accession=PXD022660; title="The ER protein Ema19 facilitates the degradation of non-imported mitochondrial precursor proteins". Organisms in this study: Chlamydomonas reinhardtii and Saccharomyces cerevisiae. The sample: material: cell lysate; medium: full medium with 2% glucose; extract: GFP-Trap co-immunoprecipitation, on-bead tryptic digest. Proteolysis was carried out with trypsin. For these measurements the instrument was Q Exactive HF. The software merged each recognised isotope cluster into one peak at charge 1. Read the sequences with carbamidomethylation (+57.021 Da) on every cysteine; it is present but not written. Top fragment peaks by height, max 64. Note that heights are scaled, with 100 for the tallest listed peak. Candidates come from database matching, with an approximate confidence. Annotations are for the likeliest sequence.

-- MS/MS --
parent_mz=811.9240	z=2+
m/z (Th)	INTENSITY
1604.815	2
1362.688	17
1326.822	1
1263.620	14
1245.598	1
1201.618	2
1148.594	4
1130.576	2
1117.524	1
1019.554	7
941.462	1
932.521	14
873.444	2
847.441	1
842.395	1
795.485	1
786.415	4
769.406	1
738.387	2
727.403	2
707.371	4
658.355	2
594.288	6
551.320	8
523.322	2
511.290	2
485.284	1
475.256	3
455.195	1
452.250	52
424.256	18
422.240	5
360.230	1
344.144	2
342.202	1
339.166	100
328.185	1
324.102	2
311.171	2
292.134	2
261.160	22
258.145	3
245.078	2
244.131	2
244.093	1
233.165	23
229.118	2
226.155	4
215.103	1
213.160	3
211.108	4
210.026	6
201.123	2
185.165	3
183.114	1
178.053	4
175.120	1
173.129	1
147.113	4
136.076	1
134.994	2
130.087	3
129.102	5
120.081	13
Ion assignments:
147.113 → y1 +K
422.240 → y3 +FQ
594.288 → y5 +GD
707.371 → y6 +I
932.521 → y8 +PK
1019.554 → y9 +S
1148.594 → y10 +E
1263.620 → y11 +D
1362.688 → y12 +V
738.387 → y13++ +L
261.160 → b2 +FL
360.230 → b3 +V
475.256 → b4 +D
1201.618 → b11
129.102 → y1-H2O
130.087 → y1-NH3
258.145 → y2-NH3
1130.576 → y10-H2O
233.165 → a2
328.185 → internal-LVD
344.144 → internal-VDE
511.290 → internal-PKIGD
658.355 → internal-PKIGDF
120.081 → immonium F
Ranked matches:
* FLVDESPKIGDFQK | 99%
Modifications: none
Elemental formula: C75H115N17O23
Error: -1.1 ppm
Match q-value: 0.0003
Protein: Endoplasmic reticulum transmembrane helix translocase (SPF1, P39986)
Taxon: Saccharomyces cerevisiae
Measured neutral mass: 1621.833 Da
Order not shown by the fragments: P7-K8, G10-D11, F12-Q13